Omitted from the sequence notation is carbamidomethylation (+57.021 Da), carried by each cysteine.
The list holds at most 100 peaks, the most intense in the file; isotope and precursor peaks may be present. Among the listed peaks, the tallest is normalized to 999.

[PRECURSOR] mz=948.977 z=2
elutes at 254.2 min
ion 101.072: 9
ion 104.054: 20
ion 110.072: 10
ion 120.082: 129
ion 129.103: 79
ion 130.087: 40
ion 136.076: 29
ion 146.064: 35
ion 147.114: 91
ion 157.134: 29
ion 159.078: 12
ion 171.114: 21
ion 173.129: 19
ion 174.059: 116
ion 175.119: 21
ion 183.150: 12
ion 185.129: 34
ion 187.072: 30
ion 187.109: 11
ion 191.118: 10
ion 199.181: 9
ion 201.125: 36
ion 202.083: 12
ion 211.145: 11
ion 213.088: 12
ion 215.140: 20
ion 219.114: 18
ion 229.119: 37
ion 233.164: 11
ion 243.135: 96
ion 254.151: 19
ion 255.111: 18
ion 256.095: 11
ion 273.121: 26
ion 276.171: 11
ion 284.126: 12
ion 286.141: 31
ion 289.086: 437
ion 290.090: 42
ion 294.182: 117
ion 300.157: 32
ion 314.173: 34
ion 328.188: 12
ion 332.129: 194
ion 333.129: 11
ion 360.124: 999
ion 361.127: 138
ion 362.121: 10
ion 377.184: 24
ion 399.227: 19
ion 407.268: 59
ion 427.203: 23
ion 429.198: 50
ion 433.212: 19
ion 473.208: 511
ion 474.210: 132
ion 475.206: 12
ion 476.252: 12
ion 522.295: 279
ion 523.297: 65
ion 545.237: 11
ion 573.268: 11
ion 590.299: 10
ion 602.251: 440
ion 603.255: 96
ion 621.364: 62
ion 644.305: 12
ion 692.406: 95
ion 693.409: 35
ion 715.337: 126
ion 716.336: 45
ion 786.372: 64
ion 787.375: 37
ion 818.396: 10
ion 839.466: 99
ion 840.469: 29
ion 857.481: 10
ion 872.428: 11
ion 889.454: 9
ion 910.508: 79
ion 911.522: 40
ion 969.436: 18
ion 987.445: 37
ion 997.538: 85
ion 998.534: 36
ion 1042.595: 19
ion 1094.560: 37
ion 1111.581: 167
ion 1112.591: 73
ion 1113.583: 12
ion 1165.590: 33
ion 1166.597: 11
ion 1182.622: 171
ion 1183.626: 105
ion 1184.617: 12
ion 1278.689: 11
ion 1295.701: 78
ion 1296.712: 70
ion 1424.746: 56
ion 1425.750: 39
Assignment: [Carbamyl]-MDALQLANSAFAVDLFK, 90%
PTMs: carbamylation on the N-terminus
Theoretical neutral mass: 1895.9451 Da
Matched intensity: 43%
Backbone bonds with an ion: 12 of 16
Protein: Serpin B5 (SERPINB5, P36952)
Residues: 1-17
Neutral mass: 1895.939 Da
Order not shown by the fragments: M1-Q5
Ions assigned: y4 at 522.30; y11 at 1182.62; y10 at 1111.58; Imm-F at 120.08; b6 at 715.34; y2 at 294.18; y11 13C at 1183.63; y7 at 839.47; y6 at 692.41; y1 at 147.11; y9 at 997.54; y8 at 910.51; y1-18 at 129.10; y12 at 1295.70; y10 13C at 1112.59; y12 13C at 1296.71; y4 13C at 523.30; b7 at 786.37; y5 at 621.36; y3 at 407.27; b6 13C at 716.34; y1-17 at 130.09; b7 13C at 787.38; int DL at 229.12; y10-17 at 1094.56; b9 at 987.45; y9 13C at 998.53; int DL-28 at 201.13; y6 13C at 693.41; int AL at 185.13; y11-17 at 1165.59; int DAL at 300.16; int AVD at 286.14; int DA at 187.07; int AL-28 at 157.13; y7 13C at 840.47; int ANS at 273.12; int SAFA at 377.18; int AV at 171.11; Imm-M at 104.05; int FAVD at 433.21; int AVDL at 399.23; int AF at 219.11; b9-18 at 969.44; int ANS-18 at 255.11; int NS at 202.08; int SA at 159.08; int VDL at 328.19; y12-17 at 1278.69; y2-18 at 276.17; y11-17 13C at 1166.60; int AF-28 at 191.12; Imm-Q at 101.07

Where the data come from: The sample is from Homo sapiens. Recorded for this sample: material: cell line; strain: OVCA433. Proteins were digested with trypsin. Fragmentation type: HCD.